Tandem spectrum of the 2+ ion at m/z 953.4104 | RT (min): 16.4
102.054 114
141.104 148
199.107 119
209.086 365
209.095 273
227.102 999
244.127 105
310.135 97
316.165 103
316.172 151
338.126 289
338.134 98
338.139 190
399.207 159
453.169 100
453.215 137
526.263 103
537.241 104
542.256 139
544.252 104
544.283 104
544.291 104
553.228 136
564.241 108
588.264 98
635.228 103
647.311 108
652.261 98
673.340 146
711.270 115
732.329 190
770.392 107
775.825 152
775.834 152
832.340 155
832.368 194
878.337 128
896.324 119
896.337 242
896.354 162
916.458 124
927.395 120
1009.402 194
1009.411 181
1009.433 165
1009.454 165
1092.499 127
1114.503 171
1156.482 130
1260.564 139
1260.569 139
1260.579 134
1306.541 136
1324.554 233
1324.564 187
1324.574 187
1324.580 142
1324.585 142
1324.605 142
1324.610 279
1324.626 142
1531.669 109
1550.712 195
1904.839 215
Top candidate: EPEPEPAFIDEDKM[Oxidation]DQ (firm, 99%)
PTMs: oxidation on M14; Calculated monoisotopic mass: 1904.7986 Da; Error: +4.0 ppm; Share of listed intensity explained: 33%; Bond coverage: 8 of 15; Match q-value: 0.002; Species: Homo sapiens; Observed mass: 1904.806 Da; Residues the ladder does not order: E1-P2, P4-E5, P6-A7, D10-E11, K13-Q16
Ion assignments: 537.241: y4, 652.261: y5 +D, 896.324: y7 +DE, 1009.411: y8 +I, 1156.482: y9 +F, 1324.574: y11 +PA, 775.834: y13^2 +PE, 227.102: b2 +EP, 588.264: y5-64, 635.228: y5-17, 1260.569: y11-64, 1306.541: y11-18, 209.095: b2-18, 338.134: b3-18, 732.329: b7-18, 102.054: a1, 199.107: a2, 316.165: int. PAF, 542.256: int. PEPAF

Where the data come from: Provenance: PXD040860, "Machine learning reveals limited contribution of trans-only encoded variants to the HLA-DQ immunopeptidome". Biological source: Homo sapiens. Recorded for this sample: run type: fraction series; strain: IHW09023; material: HLA-homozygous B lymphoblastoid cells; medium: RPMI with 15% fetal bovine serum and sodium pyruvate; extract: HLA-DQ-bound peptides (SPVL3 antibody affinity eluate); fraction: RP-HPLC fraction 20. The experiment did not involve protease digestion of the sample. Instrument for these spectra: TripleTOF 5600.